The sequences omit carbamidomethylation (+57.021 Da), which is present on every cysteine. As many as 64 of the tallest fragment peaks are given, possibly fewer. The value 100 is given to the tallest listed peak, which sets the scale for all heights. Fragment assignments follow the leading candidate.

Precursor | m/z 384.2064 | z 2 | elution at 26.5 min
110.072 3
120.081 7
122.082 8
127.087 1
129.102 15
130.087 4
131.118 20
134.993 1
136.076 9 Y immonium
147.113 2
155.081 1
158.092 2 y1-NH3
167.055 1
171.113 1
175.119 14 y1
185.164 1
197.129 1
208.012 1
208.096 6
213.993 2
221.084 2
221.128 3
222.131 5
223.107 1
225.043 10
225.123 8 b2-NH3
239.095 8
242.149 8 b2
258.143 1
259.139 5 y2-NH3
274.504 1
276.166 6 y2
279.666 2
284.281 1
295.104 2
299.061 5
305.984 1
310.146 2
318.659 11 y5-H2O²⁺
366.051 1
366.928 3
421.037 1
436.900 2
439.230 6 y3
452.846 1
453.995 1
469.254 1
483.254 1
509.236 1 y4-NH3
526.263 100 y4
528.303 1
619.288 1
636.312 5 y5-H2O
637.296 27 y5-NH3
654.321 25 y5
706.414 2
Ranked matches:
  LQSYTR (confidence 99%)
Elemental formula: C33H54N10O11; Precursor error: +1.2 ppm; Explained intensity: 63%; Cleavages seen: 5 of 5; From protein: Splicing factor 3B subunit 2 (SF3B2, Q13435); Position in protein: 54-59; Order not shown by the fragments: none

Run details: The sample was taken from Homo sapiens. Digestion enzyme: trypsin. The technique used to fragment the peptides was HCD.